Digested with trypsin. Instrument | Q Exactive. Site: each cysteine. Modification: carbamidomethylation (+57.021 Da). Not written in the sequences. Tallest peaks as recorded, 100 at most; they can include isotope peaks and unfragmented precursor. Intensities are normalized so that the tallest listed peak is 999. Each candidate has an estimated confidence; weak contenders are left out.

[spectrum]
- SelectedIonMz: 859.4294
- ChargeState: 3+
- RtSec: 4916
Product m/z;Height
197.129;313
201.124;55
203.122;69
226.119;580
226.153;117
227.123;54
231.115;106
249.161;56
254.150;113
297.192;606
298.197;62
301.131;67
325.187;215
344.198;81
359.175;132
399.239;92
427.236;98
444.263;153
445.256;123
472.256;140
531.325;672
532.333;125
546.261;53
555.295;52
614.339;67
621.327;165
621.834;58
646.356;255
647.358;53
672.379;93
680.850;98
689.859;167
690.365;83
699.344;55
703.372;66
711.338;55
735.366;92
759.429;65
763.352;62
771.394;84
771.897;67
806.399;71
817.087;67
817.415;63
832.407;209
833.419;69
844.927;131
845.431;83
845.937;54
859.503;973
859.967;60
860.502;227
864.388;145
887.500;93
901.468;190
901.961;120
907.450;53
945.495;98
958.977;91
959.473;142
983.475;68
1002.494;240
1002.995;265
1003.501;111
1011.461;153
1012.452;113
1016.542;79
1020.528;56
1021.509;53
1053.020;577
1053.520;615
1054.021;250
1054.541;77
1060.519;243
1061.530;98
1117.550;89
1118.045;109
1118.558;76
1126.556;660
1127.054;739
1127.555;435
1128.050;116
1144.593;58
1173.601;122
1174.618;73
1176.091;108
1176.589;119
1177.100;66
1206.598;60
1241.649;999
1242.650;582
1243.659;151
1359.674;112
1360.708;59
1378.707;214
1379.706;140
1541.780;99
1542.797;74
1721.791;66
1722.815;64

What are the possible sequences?
  AGPVFTSDLFYHPQEQLN(+0.98)ATLAR (99%)

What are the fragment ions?
1241.65: y11
1127.05: y19^2+ isotope
531.33: y5
1126.56: y19^2+
1053.52: y18^2+ isotope
297.19: a4
1242.65: y11 isotope
226.12: b3
1053.02: y18^2+
1127.56: y19^2+ 2nd isotope
197.13: internal PV
1003.00: y17^2+ isotope
646.36: y6
1054.02: y18^2+ 2nd isotope
1002.49: y17^2+
325.19: b4
1378.71: y12
901.47: y15^2+
689.86: y12^2+
621.33: y11^2+
444.26: a5
1243.66: y11 2nd isotope
959.47: y16^2+ isotope
1379.71: y12 isotope
472.26: b5
844.93: y14^2+
532.33: y5 isotope
1176.59: y20^2+ isotope
1128.05: y19^2+ 3rd isotope
254.15: internal GPV
1003.50: y17^2+ 2nd isotope
1118.05: y19-18^2+ isotope
1176.09: y20^2+
1541.78: y13
680.85: y12-18^2+
887.50: y8
958.98: y16^2+
1117.55: y19-18^2+
771.39: y13^2+
690.37: y12^2+ isotope
845.43: y14^2+ isotope
344.20: internal PVF
1016.54: y9
771.90: y13^2+ isotope
301.13: internal YH
1177.10: y20^2+ 2nd isotope
759.43: y7
298.20: a4 isotope
1360.71: y12-18
621.83: y11^2+ isotope
1144.59: y10
845.94: y14^2+ 2nd isotope
227.12: b3 isotope
647.36: y6 isotope
555.30: b6-18

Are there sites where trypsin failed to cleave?
Count: 0.

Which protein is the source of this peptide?
Purine nucleoside phosphorylase DeoD-type (deoD, Q1D9Z7), residues 151 to 173.

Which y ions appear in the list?
y5, y6, y7, y8, y9, y10, y11, y12, y13, y14, y15, y16, y17, y18, y19 and y20.